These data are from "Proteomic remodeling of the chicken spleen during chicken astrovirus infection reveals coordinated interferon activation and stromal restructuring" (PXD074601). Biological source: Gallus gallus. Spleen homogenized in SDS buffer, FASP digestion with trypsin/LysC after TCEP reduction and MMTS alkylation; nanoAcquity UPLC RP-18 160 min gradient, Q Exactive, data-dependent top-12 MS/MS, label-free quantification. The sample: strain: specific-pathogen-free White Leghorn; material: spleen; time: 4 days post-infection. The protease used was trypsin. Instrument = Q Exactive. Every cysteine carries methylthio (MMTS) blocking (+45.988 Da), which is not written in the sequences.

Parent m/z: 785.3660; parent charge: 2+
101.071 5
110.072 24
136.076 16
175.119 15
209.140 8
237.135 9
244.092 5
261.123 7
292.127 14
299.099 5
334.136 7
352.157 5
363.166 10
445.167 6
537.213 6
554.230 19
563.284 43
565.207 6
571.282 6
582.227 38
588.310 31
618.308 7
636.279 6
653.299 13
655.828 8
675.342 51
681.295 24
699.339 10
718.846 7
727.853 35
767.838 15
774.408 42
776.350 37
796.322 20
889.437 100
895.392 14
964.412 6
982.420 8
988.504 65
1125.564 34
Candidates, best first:
#1 DGSGQHVDVSPTSQR - almost certain
Formula: C62H100N22O26 | Protein match: Aconitate hydratase, mitochondrial (ACO2, Q8AYI3) | Residues: 552-566 | Organism: Gallus gallus | Measured neutral mass: 1568.717 Da | Residues the ladder does not order: G4-Q5, P11-Q14
Peak labels: 101.071 -> imm(Q), 110.072 -> imm(H), 175.119 -> y1, 209.140 -> internal HV-CO, 237.135 -> internal HV, 299.099 -> b4-H2O, 445.167 -> b5, 554.230 -> a6, 563.284 -> y10++, 571.282 -> y5-NH3, 582.227 -> b6, 588.310 -> y5, 618.308 -> y11-H2O++, 653.299 -> a7, 655.828 -> y12++, 675.342 -> y6, 681.295 -> b7, 699.339 -> y13++, 718.846 -> y14-H2O++, 727.853 -> y14++, 774.408 -> y7, 796.322 -> b8, 889.437 -> y8, 895.392 -> b9, 964.412 -> b10-H2O, 982.420 -> b10, 988.504 -> y9, 1125.564 -> y10